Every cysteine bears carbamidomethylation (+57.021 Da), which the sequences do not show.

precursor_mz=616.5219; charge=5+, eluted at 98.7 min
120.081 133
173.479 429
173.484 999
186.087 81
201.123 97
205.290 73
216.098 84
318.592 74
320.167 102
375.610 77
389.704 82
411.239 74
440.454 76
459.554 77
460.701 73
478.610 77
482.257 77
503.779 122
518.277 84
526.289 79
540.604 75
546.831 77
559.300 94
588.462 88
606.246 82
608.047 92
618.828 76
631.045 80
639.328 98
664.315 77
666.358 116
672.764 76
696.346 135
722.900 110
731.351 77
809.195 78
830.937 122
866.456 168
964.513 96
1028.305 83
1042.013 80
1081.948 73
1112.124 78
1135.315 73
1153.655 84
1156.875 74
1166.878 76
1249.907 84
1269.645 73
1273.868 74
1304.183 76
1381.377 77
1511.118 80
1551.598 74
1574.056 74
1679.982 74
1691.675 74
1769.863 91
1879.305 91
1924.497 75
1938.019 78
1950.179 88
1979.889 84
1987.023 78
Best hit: IM(+15.99)IHQPLGGAQGQATDIEIQANEILHHK
Posterior probability: 60%
Next best: none found
Precursor neutral mass: 3077.573 Da
Ions assigned:
mz,ion
666.358,y11²⁺
722.900,y12²⁺
830.937,y14²⁺
866.456,y15²⁺
639.328,b5
320.167,b5²⁺
482.257,b9²⁺

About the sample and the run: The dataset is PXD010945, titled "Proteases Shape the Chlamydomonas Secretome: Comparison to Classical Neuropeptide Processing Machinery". Organism(s): Chlamydomonas reinhardtii. Conditions of this sample: material: soluble secretome of mating gametes; extract: SDS-PAGE gel slice, tryptic digest. Digest: trypsin. Acquired on Orbitrap Fusion with HCD.